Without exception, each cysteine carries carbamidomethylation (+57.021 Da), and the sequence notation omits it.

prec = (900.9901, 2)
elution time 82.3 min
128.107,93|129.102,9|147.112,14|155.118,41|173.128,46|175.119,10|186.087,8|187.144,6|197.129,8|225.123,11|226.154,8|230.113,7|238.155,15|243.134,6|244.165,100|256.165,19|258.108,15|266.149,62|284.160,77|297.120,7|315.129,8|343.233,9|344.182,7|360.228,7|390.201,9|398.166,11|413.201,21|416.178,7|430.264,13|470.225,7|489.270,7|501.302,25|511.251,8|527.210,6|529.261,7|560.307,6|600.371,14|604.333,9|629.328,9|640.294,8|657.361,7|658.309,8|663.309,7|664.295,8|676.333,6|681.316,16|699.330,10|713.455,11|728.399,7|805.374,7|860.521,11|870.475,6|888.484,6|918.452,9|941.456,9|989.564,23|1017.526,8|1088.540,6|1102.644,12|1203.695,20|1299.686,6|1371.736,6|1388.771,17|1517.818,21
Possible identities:
1) (+42.01)-LQEGQTLEFLVASVPK [99%]
Intensity explained: 72% | Bond coverage: 14 of 15 | Source protein: Laminin subunit beta-2 (LAMB2, P55268) | Measured neutral mass: 1799.966 Da | Order not fixed by the main ion series: L1-Q2
Identified fragments:
128.11 a1
129.10 y1-H2O
147.11 y1
186.09 internal GQ
197.13 internal VP
225.12 internal LE-H2O
226.15 y2-H2O
230.11 internal QT
243.13 internal LE
244.17 y2
256.17 a2
258.11 internal QE
266.15 b2-H2O
284.16 b2
297.12 internal QEG-H2O
315.13 internal QEG
343.23 y3
344.18 internal TLE
360.23 internal FLV
390.20 internal LEF
413.20 b3
416.18 internal EGQT
430.26 y4
470.23 b4
489.27 internal EFLV
501.30 y5
600.37 y6
681.32 b6-H2O
699.33 b6
713.46 y7
860.52 y8
941.46 b8
989.56 y9
1102.64 y10
1203.70 y11
1388.77 y13
1517.82 y14

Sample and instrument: organism=Homo sapiens. Conditions of this sample: clinical group: histologically normal; time: adult; material: urinary bladder; extract: SDS-PAGE gel protein fractionation; method: gel fractionation, LTQ Orbitrap Elite; fraction: 06. The sample was digested using trypsin. Fragmentation method: HCD.